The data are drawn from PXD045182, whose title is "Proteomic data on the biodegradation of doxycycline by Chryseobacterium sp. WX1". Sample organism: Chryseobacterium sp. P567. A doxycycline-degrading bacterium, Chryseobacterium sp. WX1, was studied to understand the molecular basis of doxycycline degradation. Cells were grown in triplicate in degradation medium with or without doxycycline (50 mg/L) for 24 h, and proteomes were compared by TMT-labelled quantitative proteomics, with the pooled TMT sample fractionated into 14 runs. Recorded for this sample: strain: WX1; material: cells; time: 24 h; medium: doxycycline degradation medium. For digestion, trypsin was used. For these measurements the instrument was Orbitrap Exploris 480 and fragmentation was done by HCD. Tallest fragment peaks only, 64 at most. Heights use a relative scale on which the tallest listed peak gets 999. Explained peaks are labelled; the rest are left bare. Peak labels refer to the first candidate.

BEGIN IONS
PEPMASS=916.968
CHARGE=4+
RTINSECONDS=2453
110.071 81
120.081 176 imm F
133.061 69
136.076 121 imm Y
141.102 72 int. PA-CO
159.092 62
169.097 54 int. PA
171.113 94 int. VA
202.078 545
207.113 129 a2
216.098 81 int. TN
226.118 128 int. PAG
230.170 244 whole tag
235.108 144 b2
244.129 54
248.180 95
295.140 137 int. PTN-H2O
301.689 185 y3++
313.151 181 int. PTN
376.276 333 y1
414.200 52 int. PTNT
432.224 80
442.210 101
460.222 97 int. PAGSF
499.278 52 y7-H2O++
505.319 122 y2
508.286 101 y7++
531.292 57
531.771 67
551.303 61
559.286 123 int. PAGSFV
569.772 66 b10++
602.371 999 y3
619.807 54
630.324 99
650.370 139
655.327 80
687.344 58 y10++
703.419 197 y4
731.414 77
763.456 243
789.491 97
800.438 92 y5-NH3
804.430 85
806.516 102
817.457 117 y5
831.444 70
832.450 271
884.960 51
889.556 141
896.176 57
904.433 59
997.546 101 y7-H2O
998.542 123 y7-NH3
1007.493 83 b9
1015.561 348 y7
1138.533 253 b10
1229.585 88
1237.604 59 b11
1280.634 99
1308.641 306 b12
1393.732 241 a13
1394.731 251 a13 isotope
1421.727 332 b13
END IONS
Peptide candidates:
- SFVAERPYGMVAIPAGSFVAGLADQDPTNTPEK[TMT6plex]	0.90
Mods: a TMT 6/10/11-plex tag on K33 | Molecular formula: C161[13C]4H255N40[15N]O51S | Monoisotopic mass: 3663.8446 Da | Share of listed intensity explained: 67% | Backbone bonds with an ion: 13 of 32 | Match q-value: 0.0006 | Measured neutral mass: 3663.843 Da